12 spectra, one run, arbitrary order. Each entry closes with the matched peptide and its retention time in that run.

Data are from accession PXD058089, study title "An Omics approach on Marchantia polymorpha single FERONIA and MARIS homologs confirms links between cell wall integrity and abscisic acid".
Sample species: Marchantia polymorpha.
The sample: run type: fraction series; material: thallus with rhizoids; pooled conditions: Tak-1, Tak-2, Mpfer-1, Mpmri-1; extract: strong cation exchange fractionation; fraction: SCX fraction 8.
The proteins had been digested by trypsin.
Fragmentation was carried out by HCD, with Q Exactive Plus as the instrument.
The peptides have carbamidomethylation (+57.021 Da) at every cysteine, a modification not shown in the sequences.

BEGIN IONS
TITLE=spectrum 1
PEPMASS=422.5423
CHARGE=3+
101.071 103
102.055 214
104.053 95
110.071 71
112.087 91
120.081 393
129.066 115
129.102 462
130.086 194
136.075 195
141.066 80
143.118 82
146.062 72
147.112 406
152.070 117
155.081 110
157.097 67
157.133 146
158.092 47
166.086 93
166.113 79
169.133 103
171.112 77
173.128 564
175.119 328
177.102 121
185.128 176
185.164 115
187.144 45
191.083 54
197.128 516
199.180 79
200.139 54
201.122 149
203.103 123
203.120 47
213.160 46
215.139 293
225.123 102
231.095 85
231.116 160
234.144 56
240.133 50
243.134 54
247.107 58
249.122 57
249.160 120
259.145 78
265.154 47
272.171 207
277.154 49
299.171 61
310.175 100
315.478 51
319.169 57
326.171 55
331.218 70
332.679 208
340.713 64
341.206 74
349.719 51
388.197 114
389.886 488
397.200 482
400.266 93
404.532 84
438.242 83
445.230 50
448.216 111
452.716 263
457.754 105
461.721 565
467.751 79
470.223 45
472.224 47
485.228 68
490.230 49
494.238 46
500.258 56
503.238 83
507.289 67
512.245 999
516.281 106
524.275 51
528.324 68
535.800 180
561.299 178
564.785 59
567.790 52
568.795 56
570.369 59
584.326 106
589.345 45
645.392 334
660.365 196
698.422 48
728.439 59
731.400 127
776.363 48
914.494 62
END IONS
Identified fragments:
mz,ion
175.119,y1
331.218,y2
166.113,y2²⁺
259.145,y4²⁺
332.679,y5²⁺
397.200,y6²⁺
461.721,y7²⁺
512.245,y8²⁺
243.134,b2
158.092,y1-NH3
500.258,y4-NH3
776.363,y6-NH3
388.197,y6-H2O²⁺
452.716,y7-H2O²⁺
503.238,y8-H2O²⁺
225.123,b2-H2O
326.171,b3-H2O
102.055,a1
215.139,a2
112.087,imm R-NH3
120.081,imm F
Best hit: ELTEEFGERR
Confidence: confident, 99%
tR = 39.4 min

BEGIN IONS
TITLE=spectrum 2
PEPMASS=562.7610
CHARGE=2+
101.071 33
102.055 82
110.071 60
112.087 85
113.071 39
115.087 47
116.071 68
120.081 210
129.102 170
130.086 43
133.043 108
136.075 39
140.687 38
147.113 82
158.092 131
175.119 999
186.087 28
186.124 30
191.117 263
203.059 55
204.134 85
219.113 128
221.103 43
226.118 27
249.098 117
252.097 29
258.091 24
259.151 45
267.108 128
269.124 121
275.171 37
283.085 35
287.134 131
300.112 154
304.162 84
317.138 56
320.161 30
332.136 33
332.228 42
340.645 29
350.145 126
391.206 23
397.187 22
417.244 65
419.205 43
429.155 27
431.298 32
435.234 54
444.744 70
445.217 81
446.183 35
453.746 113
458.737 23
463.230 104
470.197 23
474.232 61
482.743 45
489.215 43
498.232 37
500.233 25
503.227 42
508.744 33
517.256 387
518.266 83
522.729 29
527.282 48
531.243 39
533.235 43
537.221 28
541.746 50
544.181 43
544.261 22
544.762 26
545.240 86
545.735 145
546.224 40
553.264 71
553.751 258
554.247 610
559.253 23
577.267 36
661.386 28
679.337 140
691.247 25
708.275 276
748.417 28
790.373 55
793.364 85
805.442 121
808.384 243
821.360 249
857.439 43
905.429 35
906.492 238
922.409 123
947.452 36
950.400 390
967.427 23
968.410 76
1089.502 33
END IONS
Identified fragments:
mz,ion
175.119,y1
304.162,y2
417.244,y3
679.337,y5
808.384,y6
482.743,y7²⁺
317.138,b2
446.183,b3
708.275,b5
821.360,b6
950.400,b7
158.092,y1-NH3
287.134,y2-NH3
790.373,y6-H2O
947.452,y7-NH3
474.232,y7-NH3²⁺
300.112,b2-NH3
429.155,b3-NH3
544.181,b4-NH3
691.247,b5-NH3
133.043,a1
793.364,a6
922.409,a7
553.751,p-H2O²⁺
554.247,p-NH3²⁺
102.055,imm E
112.087,imm R-NH3
120.081,imm F
Best hit: CREDFIER
Confidence: confident, 99%
tR = 30.9 min

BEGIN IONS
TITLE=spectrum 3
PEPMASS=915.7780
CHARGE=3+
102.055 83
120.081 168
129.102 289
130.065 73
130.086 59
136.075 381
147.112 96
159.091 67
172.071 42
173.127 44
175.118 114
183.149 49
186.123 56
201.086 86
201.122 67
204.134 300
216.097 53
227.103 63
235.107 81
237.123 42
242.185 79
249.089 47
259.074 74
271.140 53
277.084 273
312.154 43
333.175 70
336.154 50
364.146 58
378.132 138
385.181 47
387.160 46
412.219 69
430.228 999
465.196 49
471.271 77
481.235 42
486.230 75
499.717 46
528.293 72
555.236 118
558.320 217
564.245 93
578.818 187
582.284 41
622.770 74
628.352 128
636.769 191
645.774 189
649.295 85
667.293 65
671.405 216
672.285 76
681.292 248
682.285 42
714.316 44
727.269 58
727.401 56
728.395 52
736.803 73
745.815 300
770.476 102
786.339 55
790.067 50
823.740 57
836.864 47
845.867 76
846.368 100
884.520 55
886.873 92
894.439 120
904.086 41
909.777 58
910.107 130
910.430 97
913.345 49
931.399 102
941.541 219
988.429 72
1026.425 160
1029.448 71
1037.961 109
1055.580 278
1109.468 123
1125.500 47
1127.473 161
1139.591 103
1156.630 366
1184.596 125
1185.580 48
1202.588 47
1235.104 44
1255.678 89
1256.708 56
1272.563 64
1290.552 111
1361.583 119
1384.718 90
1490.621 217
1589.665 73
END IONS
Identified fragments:
mz,ion
147.112,y1
204.134,y2
333.175,y3
430.228,y4
558.320,y5
671.405,y6
770.476,y7
884.520,y8
941.541,y9
471.271,y9²⁺
1055.580,y10
528.293,y10²⁺
1156.630,y11
578.818,y11²⁺
1255.678,y12
628.352,y12²⁺
1384.718,y13
728.395,y14²⁺
1184.596,y21²⁺
790.067,y21³⁺
1235.104,y22²⁺
277.084,b2
378.132,b3
727.269,b6
913.345,b7
1026.425,b8
1127.473,b9
564.245,b9²⁺
1290.552,b10
645.774,b10²⁺
1361.583,b11
681.292,b11²⁺
1490.621,b12
745.815,b12²⁺
1589.665,b13
845.867,b14²⁺
931.399,b16²⁺
988.429,b17²⁺
1037.961,b18²⁺
129.102,y1-H2O
130.086,y1-NH3
186.123,y2-H2O
412.219,y4-H2O
1139.591,y11-NH3
259.074,b2-H2O
1109.468,b9-H2O
555.236,b9-H2O²⁺
636.769,b10-H2O²⁺
672.285,b11-H2O²⁺
736.803,b12-H2O²⁺
786.339,b13-H2O²⁺
836.864,b14-H2O²⁺
1029.448,b18-NH3²⁺
249.089,a2
894.439,p-CH4SO³⁺
909.777,p-H2O³⁺
910.107,p-NH3³⁺
172.071,internal-NG
173.127,internal-VT-CO
201.086,internal-AE
201.122,internal-VT
216.097,internal-TN
227.103,internal-PE
235.107,internal-YA
242.185,internal-LK
271.140,internal-GNV
336.154,internal-TYA
364.146,internal-YAE
385.181,internal-NGNV
387.160,internal-TNGN
465.196,internal-TYAE
102.055,imm E
136.075,imm Y
159.091,imm W
846.368,b14²⁺ M+1
Best hit: M[Oxidation]ETPDHWITYAEVTNGNVLKPEGK
Confidence: confident, 99%
tR = 80.0 min

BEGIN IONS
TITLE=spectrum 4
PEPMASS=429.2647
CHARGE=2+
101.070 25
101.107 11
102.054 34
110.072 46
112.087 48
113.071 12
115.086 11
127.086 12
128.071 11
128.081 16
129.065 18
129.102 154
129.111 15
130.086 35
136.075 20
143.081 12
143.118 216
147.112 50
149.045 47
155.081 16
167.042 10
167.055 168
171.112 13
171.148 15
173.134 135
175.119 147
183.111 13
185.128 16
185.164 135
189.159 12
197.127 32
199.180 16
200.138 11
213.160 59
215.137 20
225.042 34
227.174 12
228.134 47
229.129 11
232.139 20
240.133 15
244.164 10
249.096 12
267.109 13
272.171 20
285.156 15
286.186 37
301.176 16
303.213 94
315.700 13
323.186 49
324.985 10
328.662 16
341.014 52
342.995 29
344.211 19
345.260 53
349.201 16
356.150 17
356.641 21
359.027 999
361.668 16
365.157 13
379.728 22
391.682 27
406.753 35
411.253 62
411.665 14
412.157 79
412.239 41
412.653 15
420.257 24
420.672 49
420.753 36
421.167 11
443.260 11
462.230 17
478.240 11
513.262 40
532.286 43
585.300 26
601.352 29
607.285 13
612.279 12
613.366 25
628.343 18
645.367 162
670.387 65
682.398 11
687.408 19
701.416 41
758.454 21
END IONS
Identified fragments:
mz,ion
175.119,y1
303.213,y2
532.286,y4
645.367,y5
323.186,y5²⁺
758.454,y6
379.728,y6²⁺
213.160,b2
286.186,y2-NH3
628.343,y5-NH3
185.164,a2
420.257,p-H2O²⁺
420.753,p-NH3²⁺
101.107,imm K
112.087,imm R-NH3
Best hit: VIINDKR
Confidence: confident, 98%
tR = 14.8 min

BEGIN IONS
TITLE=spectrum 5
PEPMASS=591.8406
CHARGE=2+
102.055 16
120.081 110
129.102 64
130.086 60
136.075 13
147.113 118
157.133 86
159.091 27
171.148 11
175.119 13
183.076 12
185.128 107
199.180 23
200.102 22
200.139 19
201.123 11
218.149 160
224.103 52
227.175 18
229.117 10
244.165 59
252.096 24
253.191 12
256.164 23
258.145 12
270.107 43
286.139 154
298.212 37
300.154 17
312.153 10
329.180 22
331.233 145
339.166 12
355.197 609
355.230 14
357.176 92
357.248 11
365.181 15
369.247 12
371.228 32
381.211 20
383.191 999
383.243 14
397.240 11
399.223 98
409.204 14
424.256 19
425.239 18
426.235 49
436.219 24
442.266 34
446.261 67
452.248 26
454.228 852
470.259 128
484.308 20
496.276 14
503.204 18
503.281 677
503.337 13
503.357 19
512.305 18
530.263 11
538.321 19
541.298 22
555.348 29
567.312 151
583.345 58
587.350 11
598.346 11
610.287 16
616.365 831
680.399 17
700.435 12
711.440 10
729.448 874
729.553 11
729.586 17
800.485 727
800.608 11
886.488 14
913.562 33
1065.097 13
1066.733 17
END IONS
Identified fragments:
mz,ion
147.113,y1
218.149,y2
331.233,y3
446.261,y4
503.281,y5
616.365,y6
729.448,y7
800.485,y8
913.562,y9
270.107,b3
383.191,b4
454.228,b5
567.312,b6
680.399,b7
129.102,y1-H2O
130.086,y1-NH3
200.139,y2-H2O
201.123,y2-NH3
711.440,y7-H2O
252.096,b3-H2O
365.181,b4-H2O
436.219,b5-H2O
355.197,a4
426.235,a5
157.133,internal-AL-CO
185.128,internal-AL
199.180,internal-LL-CO
227.175,internal-LL
229.117,internal-DL
256.164,internal-ALA
286.139,internal-LGD
298.212,internal-LAL
300.154,internal-DLA
355.230,internal-ALLG
357.176,internal-GDLA
369.247,internal-ALAL
399.223,internal-LLGD
Best hit: [Gln->pyro-Glu]-QSALALLGDLAK
Confidence: confident, 99%
tR = 98.3 min

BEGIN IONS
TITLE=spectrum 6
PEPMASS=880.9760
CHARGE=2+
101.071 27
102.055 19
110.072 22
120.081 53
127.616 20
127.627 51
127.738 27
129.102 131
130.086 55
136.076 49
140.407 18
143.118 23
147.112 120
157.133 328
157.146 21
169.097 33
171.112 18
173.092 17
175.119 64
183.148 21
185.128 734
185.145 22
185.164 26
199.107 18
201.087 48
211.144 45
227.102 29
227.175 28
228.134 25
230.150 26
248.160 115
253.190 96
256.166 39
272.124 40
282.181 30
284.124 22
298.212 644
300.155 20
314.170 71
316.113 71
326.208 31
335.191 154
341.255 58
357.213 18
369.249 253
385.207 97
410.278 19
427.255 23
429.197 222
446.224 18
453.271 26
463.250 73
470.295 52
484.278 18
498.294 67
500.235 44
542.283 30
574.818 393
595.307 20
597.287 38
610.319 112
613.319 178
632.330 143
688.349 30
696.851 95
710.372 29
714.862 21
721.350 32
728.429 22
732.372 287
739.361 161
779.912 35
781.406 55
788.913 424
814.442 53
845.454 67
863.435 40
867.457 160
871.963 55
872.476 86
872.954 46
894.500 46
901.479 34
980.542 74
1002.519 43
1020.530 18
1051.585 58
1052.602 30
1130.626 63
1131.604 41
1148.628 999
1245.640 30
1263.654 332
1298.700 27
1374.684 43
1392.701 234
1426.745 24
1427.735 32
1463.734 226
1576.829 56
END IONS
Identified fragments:
mz,ion
147.112,y1
248.160,y2
335.191,y3
463.250,y4
610.319,y5
739.361,y6
867.457,y7
980.542,y8
1051.585,y9
1148.628,y10
574.818,y10²⁺
1263.654,y11
632.330,y11²⁺
1392.701,y12
696.851,y12²⁺
1463.734,y13
732.372,y13²⁺
1576.829,y14
788.913,y14²⁺
845.454,y15²⁺
185.128,b2
298.212,b3
369.249,b4
498.294,b5
613.319,b6
710.372,b7
781.406,b8
894.500,b9
1298.700,b12
1426.745,b13
129.102,y1-H2O
130.086,y1-NH3
230.150,y2-H2O
446.224,y4-NH3
721.350,y6-H2O
1130.626,y10-H2O
1131.604,y10-NH3
1245.640,y11-H2O
1374.684,y12-H2O
779.912,y14-H2O²⁺
595.307,b6-H2O
157.133,a2
341.255,a4
470.295,a5
871.963,p-H2O²⁺
169.097,internal-PA
173.092,internal-AE-CO
201.087,internal-AE
227.175,internal-LL
282.181,internal-PAL
284.124,internal-DPA
314.170,internal-LAE
316.113,internal-AED
410.278,internal-PALK
427.255,internal-LLAE
429.197,internal-LAED
101.071,imm Q
102.055,imm E
120.081,imm F
Best hit: ALLAEDPALKEFQSTK
Confidence: confident, 99%
tR = 75.3 min

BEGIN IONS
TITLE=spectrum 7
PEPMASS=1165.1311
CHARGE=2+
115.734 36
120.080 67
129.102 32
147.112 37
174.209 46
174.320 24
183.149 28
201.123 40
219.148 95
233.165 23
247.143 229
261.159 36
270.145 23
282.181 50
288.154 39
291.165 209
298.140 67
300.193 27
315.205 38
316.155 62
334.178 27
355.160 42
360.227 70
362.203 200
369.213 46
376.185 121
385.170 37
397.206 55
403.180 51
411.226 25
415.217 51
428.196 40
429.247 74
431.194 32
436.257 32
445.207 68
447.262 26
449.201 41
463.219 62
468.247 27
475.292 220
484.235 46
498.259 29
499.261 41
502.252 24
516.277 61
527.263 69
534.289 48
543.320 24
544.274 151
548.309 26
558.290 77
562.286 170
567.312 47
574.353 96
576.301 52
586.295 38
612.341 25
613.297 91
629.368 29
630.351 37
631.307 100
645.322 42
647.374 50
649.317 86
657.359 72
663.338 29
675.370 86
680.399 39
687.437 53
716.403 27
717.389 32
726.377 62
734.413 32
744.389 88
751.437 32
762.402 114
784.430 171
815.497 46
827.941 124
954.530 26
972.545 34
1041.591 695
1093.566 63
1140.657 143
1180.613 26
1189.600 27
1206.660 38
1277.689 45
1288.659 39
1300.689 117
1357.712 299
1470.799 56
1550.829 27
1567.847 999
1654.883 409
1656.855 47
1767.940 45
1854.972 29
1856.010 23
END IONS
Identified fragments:
mz,ion
147.112,y1
291.165,y3
362.203,y4
475.292,y5
574.353,y6
687.437,y7
815.497,y8
1041.591,y10
1140.657,y11
1300.689,y12
1357.712,y13
1470.799,y14
1567.847,y15
784.430,y15²⁺
1654.883,y16
827.941,y16²⁺
247.143,b2
360.227,b3
562.286,b5
675.370,b6
762.402,b7
972.545,b9
1189.600,b11
1288.659,b12
1854.972,b17
129.102,y1-H2O
1550.829,y15-NH3
544.274,b5-H2O
657.359,b6-H2O
744.389,b7-H2O
954.530,b9-H2O
219.148,a2
534.289,a5
647.374,a6
201.123,internal-SL
233.165,internal-FI-CO
261.159,internal-FI
270.145,internal-SLS-H2O
288.154,internal-SLS
355.160,internal-PEQ
376.185,internal-FID
403.180,internal-DSLS
428.196,internal-PLGC
463.219,internal-FIDS
468.247,internal-PEQL
527.263,internal-PLGCV
567.312,internal-PEQLV
680.399,internal-PEQLVL
120.080,imm F
Best hit: VFIDSLSPLGCVPEQLVLAGSK
Confidence: confident, 98%
tR = 96.7 min

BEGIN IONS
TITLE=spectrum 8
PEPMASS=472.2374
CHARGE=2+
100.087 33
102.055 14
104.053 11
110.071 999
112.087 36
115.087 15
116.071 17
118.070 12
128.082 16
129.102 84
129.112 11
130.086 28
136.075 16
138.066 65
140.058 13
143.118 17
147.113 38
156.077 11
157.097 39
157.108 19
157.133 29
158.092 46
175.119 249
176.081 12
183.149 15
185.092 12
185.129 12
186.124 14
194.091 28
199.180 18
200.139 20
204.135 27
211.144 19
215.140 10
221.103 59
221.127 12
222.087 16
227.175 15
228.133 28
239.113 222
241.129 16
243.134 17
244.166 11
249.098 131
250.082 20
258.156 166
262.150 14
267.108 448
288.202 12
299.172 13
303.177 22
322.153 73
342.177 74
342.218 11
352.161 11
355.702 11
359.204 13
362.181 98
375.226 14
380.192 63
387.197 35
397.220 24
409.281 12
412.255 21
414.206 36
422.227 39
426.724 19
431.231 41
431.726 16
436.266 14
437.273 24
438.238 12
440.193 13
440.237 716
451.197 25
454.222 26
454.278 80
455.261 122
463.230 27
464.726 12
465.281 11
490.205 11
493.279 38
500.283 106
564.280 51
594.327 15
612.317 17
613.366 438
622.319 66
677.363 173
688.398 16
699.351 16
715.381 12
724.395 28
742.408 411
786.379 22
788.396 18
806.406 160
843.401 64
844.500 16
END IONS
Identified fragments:
mz,ion
175.119,y1
322.153,y2
451.197,y3
564.280,y4
677.363,y5
806.406,y6
267.108,b2
380.192,b3
493.279,b4
622.319,b5
157.108,y1-H2O
158.092,y1-NH3
258.156,y2-CH4SO
387.197,y3-CH4SO
500.283,y4-CH4SO
613.366,y5-CH4SO
742.408,y6-CH4SO
788.396,y6-H2O
249.098,b2-H2O
362.181,b3-H2O
239.113,a2
465.281,a4
594.327,a5
440.237,p-CH4SO²⁺
463.230,p-H2O²⁺
199.180,internal-LL-CO
215.140,internal-EL-CO
227.175,internal-LL
243.134,internal-EL
102.055,imm E
104.053,imm M
110.071,imm H
112.087,imm R-NH3
129.112,imm R
Best hit: HELLEM[Oxidation]R
Confidence: confident, 99%
tR = 21.3 min

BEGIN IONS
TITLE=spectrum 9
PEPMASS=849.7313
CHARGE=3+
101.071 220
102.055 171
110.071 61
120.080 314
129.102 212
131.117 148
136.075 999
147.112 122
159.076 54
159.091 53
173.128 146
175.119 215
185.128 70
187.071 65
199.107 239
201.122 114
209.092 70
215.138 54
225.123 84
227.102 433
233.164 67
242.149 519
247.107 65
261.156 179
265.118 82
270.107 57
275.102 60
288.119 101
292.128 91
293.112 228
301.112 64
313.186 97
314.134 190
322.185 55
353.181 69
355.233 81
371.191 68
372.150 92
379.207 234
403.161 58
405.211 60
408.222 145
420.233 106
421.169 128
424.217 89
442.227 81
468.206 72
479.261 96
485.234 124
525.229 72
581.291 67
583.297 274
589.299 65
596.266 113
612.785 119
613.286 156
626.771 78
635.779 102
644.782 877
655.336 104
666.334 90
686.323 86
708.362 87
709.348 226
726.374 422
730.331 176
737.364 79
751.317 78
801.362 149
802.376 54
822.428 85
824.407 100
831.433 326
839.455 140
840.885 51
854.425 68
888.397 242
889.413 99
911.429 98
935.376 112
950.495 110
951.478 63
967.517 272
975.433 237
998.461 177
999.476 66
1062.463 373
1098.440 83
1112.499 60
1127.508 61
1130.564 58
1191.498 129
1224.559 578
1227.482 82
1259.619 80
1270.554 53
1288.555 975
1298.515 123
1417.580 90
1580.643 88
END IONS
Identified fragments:
mz,ion
175.119,y1
322.185,y2
379.207,y3
583.297,y5
730.331,y6
801.362,y7
888.397,y8
975.433,y9
1062.463,y10
1191.498,y11
1288.555,y12
644.782,y12²⁺
1417.580,y13
1580.643,y14
242.149,b2
355.233,b3
655.336,b6
726.374,b7
839.455,b8
967.517,b9
1130.564,b10
1259.619,b11
666.334,y6-CH4SO
737.364,y7-CH4SO
911.429,y9-CH4SO
998.461,y10-CH4SO
1127.508,y11-CH4SO
1224.559,y12-CH4SO
1270.554,y12-H2O
612.785,y12-CH4SO²⁺
635.779,y12-H2O²⁺
225.123,b2-NH3
708.362,b7-H2O
709.348,b7-NH3
822.428,b8-NH3
950.495,b9-NH3
159.076,internal-SA
185.128,internal-AL
187.071,internal-DA
199.107,internal-EP-CO
209.092,internal-EP-H2O
227.102,internal-EP
265.118,internal-YE-CO
275.102,internal-YE-H2O
292.128,internal-QY
293.112,internal-YE
301.112,internal-NDA
313.186,internal-ALQ
314.134,internal-PES
371.191,internal-DAAL
372.150,internal-NDAA
403.161,internal-QYE-H2O
405.211,internal-LQY
421.169,internal-QYE
101.071,imm Q
102.055,imm E
120.080,imm F
136.075,imm Y
613.286,y12-CH4SO²⁺ M+1
Best hit: LQLNDAALQYEPESSSAM[Oxidation]GFGFR
Confidence: confident, 99%
tR = 85.3 min

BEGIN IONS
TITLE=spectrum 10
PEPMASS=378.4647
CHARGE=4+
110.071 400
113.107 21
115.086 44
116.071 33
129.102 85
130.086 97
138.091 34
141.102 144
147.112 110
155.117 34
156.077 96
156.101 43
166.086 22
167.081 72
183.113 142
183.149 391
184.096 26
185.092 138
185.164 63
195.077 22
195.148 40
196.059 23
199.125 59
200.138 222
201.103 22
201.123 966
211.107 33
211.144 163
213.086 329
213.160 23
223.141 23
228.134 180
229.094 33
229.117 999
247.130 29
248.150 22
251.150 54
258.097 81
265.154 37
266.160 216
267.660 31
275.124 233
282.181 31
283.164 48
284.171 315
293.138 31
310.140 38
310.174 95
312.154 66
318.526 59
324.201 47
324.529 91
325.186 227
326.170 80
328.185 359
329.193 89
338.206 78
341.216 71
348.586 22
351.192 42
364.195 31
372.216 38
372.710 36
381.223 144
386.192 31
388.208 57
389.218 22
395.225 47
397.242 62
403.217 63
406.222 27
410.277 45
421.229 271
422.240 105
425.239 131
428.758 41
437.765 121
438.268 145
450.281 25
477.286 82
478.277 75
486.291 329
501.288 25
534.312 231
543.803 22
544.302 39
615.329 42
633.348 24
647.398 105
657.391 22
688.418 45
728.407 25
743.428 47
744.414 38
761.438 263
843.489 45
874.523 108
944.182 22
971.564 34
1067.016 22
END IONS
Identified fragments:
mz,ion
147.112,y1
284.171,y2
421.229,y3
534.312,y4
267.660,y4²⁺
647.398,y5
324.201,y5²⁺
761.438,y6
381.223,y6²⁺
874.523,y7
437.765,y7²⁺
486.291,y8²⁺
324.529,y8³⁺
543.803,y9²⁺
395.225,y10³⁺
229.117,b2
328.185,b3
425.239,b4
129.102,y1-H2O
130.086,y1-NH3
266.160,y2-H2O
403.217,y3-H2O
744.414,y6-NH3
372.710,y6-NH3²⁺
633.348,y11-NH3²⁺
211.107,b2-H2O
310.174,b3-H2O
201.123,a2
397.242,a4
183.149,internal-PL-CO
185.092,internal-PD-CO
185.164,internal-LV-CO
200.138,internal-LN-CO
211.144,internal-PL
213.086,internal-PD
213.160,internal-LV
228.134,internal-LN
247.130,internal-HH-CO
251.150,internal-LH
275.124,internal-HH
310.140,internal-PDP
312.154,internal-VPD
325.186,internal-PLN
326.170,internal-DPL
341.216,internal-LNL
388.208,internal-LHH
438.268,internal-PLNL
478.277,internal-NLLH
501.288,internal-LLHH
110.071,imm H
Best hit: DLVPDPLNLLHHK
Confidence: confident, 99%
tR = 84.4 min

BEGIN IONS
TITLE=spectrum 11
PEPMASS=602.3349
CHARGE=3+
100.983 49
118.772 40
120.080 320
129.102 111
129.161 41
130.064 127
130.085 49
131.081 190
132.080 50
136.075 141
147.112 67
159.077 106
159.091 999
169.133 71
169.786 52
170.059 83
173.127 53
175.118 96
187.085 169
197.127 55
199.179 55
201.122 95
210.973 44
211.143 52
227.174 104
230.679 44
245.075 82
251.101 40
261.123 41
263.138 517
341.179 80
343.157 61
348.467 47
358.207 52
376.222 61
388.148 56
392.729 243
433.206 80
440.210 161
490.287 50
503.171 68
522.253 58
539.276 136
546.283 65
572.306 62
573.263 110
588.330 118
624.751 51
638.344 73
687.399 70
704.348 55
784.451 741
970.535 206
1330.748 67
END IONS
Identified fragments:
mz,ion
147.112,y1
173.127,y3²⁺
588.330,y5
687.399,y6
784.451,y7
392.729,y7²⁺
970.535,y8
159.077,b2
522.253,b5
129.102,y1-H2O
130.085,y1-NH3
341.179,b4-H2O
131.081,a2
169.133,internal-PV-CO
197.127,internal-PV
199.179,internal-LL-CO
201.122,internal-IS
227.174,internal-LL
251.101,internal-SY
343.157,internal-VQD
440.210,internal-PVQD
539.276,internal-PVQDV
638.344,internal-PVQDVV
136.075,imm Y
159.091,imm W
Best hit: SAISYSLLWPVQDVVK
Confidence: confident, 99%
tR = 94.4 min

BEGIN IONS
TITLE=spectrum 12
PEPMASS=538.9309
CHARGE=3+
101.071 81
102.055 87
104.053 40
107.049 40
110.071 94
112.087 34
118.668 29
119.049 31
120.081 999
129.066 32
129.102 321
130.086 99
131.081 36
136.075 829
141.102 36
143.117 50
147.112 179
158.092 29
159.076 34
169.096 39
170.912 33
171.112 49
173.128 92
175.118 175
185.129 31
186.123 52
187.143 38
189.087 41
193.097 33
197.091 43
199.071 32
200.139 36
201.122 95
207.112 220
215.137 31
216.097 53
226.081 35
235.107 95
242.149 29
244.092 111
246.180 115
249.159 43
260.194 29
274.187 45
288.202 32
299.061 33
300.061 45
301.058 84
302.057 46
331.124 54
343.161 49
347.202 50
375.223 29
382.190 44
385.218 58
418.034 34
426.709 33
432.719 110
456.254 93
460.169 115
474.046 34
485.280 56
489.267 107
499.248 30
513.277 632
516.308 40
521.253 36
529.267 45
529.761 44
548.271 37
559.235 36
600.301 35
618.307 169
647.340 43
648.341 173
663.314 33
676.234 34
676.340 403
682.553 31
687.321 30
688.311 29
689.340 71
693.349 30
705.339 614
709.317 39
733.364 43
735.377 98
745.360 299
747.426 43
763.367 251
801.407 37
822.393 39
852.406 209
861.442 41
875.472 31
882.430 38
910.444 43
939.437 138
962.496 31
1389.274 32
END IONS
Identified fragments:
mz,ion
147.112,y1
246.180,y2
375.223,y3
489.267,y4
618.307,y5
705.339,y6
852.406,y7
426.709,y7²⁺
939.437,y8
385.218,b3
456.254,b4
513.277,b5
676.340,b6
763.367,b7
382.190,b7²⁺
910.444,b8
129.102,y1-H2O
130.086,y1-NH3
600.301,y5-H2O
687.321,y6-H2O
688.311,y6-NH3
120.081,b2-NH3²⁺
745.360,b7-H2O
485.280,a5
648.341,a6
735.377,a7
101.071,internal-AG-CO
129.066,internal-AG
207.112,internal-SF-CO
216.097,internal-EN-CO
226.081,internal-EN-H2O
235.107,internal-SF
244.092,internal-EN
331.124,internal-SEN
343.161,internal-NEV
460.169,internal-SENE
102.055,imm E
112.087,imm R-NH3
136.075,imm Y
Best hit: RVEAGYSFSENEVK
Confidence: confident, 99%
tR = 47.8 min